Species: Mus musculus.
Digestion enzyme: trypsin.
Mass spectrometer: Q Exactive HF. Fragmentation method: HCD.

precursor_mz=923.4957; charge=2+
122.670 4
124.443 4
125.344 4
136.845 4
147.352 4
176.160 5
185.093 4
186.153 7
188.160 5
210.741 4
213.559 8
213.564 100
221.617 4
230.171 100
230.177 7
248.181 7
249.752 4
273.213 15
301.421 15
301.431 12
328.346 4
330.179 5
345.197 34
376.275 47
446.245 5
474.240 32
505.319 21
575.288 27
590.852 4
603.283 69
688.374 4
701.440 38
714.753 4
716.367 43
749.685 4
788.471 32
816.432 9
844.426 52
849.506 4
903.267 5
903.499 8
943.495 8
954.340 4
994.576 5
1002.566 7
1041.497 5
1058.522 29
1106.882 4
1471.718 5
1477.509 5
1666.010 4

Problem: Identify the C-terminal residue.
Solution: Residue: lysine (K).

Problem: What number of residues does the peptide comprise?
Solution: It has 12 residues.

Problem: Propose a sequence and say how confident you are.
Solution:
* [TMT6plex]-DEELQVDSPVEK[TMT6plex] (firm)

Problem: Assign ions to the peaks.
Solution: internal SP = 185.093 | whole tag = 230.171 | b1 = 345.197 | y1 = 376.275 | a2 = 446.245 | b2 = 474.240 | y2 = 505.319 | a3 = 575.288 | b3 = 603.283 | a4 = 688.374 | y4 = 701.440 | b4 = 716.367 | y5 = 788.471 | a5 = 816.432 | b5 = 844.426 | y6 = 903.499 | b6 = 943.495 | y7 = 1002.566 | b7-NH3 = 1041.497 | b7 = 1058.522

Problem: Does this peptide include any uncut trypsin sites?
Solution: Count: 0.

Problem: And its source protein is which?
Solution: Arf-GAP with Rho-GAP domain, ANK repeat and PH domain-containing protein 2 (Arap2, Q8BZ05), residues 772 to 783.